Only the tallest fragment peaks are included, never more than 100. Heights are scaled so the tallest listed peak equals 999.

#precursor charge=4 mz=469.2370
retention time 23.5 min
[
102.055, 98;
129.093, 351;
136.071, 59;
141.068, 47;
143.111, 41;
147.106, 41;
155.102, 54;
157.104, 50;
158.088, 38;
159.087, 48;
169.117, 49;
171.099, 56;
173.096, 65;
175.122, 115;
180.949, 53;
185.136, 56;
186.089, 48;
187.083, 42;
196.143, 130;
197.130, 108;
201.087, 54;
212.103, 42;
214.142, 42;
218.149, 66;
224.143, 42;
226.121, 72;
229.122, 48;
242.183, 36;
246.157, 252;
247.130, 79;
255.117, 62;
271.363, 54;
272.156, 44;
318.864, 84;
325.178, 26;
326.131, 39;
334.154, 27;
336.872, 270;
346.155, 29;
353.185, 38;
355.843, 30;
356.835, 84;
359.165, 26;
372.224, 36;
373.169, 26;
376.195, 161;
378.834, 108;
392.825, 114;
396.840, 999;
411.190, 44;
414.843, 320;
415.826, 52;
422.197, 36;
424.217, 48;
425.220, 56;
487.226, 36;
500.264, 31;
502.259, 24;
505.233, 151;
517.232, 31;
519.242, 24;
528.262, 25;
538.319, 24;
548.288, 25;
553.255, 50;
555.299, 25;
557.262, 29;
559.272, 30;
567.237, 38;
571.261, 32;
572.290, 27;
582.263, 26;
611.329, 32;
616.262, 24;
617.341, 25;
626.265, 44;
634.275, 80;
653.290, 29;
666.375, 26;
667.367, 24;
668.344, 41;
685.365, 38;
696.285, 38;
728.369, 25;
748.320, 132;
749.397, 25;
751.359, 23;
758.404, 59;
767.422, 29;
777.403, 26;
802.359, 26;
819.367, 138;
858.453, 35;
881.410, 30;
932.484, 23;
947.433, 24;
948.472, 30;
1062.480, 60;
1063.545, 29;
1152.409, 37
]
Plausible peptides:
1) QIEAELKDKANEESNR (0.99)
Mods: none | Chemical formula: C76H128N24O31 | Theoretical neutral mass: 1872.9177 Da | Precursor mass error: +0.6 ppm | Matched intensity: 18% | Backbone bonds with an ion: 8 of 15 | Protein: ATP synthase subunit b (atpF, Q79VG9) | Residues: 108-123 | Residues whose order the peaks leave open: Q1-E5, L6-K7, D8-K9, S14-N15
Assignments:
175.12: y1
376.20: y3
505.23: y4
634.28: y5
748.32: y6
819.37: y7
1062.48: y9
571.26: b5
359.17: y3-NH3
487.23: y4-H2O
616.26: y5-H2O
224.14: b2-H2O
353.19: b3-H2O
424.22: b4-H2O
553.26: b5-H2O
555.30: b10-NH3++
102.06: immonium E

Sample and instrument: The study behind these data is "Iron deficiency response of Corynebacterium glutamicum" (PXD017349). The sample analysed here came from Corynebacterium glutamicum ATCC 13032. The study examines how the soil bacterium Corynebacterium glutamicum adjusts its proteome to iron limitation during growth in glucose minimal medium. Wild-type cells were grown with regular (36 µM) or low (1 µM) iron in biological triplicates, with technical replicates, and harvested in late exponential phase. They were analysed by shotgun nanoLC-MS/MS and SWATH-MS quantification. Sample conditions: strain: ATCC 13032; genotype: wild type; material: cells; medium: glucose minimal medium; time: late exponential phase; treatment: regular iron; dose: 36 µM iron. The protease used was trypsin. The instrument was TripleTOF 6600.